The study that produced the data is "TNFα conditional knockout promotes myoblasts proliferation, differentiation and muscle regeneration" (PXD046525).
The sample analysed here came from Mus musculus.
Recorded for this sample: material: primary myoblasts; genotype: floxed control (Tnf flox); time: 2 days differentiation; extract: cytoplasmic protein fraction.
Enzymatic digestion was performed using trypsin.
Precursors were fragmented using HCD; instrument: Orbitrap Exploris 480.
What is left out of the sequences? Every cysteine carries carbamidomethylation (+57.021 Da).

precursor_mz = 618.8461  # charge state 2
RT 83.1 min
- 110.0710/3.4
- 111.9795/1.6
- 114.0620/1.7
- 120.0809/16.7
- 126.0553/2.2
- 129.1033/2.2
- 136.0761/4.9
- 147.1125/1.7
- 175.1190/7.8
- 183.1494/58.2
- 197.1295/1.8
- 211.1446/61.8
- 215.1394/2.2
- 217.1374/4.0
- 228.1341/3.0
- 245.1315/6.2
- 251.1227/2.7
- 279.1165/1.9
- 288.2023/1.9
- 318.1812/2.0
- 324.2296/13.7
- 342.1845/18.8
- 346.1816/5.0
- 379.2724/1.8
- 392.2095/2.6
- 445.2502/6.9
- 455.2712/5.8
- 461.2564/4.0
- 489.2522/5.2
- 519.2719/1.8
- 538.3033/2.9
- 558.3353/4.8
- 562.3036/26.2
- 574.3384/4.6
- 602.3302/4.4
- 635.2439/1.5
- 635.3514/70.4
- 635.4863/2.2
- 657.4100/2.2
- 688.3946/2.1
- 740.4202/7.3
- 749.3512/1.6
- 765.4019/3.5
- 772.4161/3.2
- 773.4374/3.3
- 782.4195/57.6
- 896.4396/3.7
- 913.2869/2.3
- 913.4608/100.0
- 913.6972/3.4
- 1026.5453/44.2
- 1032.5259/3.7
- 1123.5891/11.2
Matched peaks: 175.1190 y1, 538.3033 y4, 635.3514 y5, 318.1812 y5(2+), 782.4195 y6, 913.4608 y7, 1026.5453 y8, 1123.5891 y9, 562.3036 y9(2+), 211.1446 b2, 324.2296 b3, 455.2712 b4, 765.4019 y6-NH3, 896.4396 y7-NH3, 183.1494 a2, 217.1374 internal IM-CO, 245.1315 internal IM, 251.1227 internal MF-CO, 279.1165 internal MF, 342.1845 internal PIM, 489.2522 internal PIMF, 120.0809 immonium F, 136.0761 immonium Y
Top hit: LPIMFPSLYR
Conf.: 99%
Error: +3.2 ppm
Matched intensity: 85%
Neutral mass: 1235.678 Da